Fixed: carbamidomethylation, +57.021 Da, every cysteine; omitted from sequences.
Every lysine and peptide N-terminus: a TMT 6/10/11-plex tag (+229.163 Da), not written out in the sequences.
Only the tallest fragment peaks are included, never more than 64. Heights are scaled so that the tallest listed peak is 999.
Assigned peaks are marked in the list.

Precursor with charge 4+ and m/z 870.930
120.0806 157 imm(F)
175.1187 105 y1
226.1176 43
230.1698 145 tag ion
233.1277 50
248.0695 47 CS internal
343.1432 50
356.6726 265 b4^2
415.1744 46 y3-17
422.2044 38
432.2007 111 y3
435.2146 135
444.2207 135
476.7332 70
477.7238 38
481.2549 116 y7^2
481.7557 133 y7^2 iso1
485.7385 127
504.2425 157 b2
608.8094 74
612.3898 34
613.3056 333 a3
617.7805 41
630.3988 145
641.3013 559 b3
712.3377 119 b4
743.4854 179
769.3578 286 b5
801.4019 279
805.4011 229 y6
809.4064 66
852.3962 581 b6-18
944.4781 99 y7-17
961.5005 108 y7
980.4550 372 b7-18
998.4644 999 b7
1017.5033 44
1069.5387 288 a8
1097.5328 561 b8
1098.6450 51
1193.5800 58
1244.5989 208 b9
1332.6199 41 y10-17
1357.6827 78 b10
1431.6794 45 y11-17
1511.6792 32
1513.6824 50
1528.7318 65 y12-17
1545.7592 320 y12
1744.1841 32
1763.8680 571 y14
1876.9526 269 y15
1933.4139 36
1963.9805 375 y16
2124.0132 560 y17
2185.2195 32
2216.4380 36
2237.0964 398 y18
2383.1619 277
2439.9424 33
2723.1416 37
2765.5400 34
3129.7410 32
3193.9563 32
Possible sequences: {"NCHAGTQVFLCSLFAPVCLDRPIYPCR": "99%"}
Modifications: only the fixed ones | Molecular formula: C150[13C]4H239N42[15N]O41S4 | Cleavages seen: 16 of 26 | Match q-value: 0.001 | Protein: Secreted frizzled-related protein 1 (SFRP1, Q8N474) | Residues: 104-130 | Organism: Homo sapiens | Precursor neutral mass: 3479.691 Da | Order not fixed by the main ion series: N1-C2, T6-Q7, F14-A15, P16-D20, P22-Y24, P25-C26

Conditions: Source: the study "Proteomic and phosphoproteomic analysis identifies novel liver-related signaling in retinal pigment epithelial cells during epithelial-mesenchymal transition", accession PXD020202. Sample: Homo sapiens. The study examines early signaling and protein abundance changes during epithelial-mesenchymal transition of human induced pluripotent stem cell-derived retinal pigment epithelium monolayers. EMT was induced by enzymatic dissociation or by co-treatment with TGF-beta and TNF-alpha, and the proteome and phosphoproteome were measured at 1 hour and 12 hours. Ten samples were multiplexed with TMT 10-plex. Urea lysis, reduction/alkylation, trypsin digestion, TMT 10-plex labelling, high-pH reversed-phase fractionation (24 global, 12 Fe3+-IMAC phospho fractions), nano C18 LC on Q Exactive, data-dependent HCD top 12. Sample details: strain: hiPSC-derived retinal pigment epithelium (from IMR-90 fibroblast iPSCs); material: cells. Digestion was done with trypsin. Tandem mass spectra were obtained on Q Exactive. Charge deconvolution was applied to those fragments whose charge was readable.